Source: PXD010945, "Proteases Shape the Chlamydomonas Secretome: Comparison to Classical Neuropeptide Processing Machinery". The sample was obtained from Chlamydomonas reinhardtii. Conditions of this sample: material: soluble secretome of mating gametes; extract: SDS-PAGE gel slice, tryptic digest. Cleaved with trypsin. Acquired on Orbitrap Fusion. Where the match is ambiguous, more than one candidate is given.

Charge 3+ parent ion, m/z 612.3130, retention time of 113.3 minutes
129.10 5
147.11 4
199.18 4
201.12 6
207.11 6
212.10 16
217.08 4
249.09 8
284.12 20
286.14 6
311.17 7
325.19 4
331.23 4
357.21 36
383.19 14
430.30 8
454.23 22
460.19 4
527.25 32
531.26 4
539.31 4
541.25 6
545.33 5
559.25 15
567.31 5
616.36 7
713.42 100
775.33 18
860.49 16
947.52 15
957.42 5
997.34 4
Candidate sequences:
1. M[Oxidation]TPNVTDISFPADVALK - 99%
Modifications: oxidation on M1
Monoisotopic mass: 1833.9183 Da
Mass error: -0.6 ppm
Matched intensity: 95%
Backbone bonds with an ion: 12 of 16
Interpreted peaks:
m/z 713.42: y7
m/z 357.21: y7²⁺
m/z 527.25: int(PNVTD)
m/z 454.23: int(PADVA)
m/z 284.12: int(PAD)
m/z 775.33: b7
m/z 860.49: y8
m/z 212.10: int(PN)
m/z 947.52: y9
m/z 559.25: b5
m/z 383.19: int(PADV)
m/z 249.09: b2
m/z 430.30: y4
m/z 616.36: y6
m/z 311.17: int(PNV)
m/z 541.25: b5-H2O
m/z 201.12: int(VT)
m/z 286.14: int(ADV)
m/z 567.31: int(PADVAL)
m/z 129.10: y1-H2O
m/z 545.33: y5
m/z 957.42: b9-H2O
m/z 331.23: y3
m/z 460.19: b4
m/z 531.26: a5
m/z 217.08: int(TD)
m/z 147.11: y1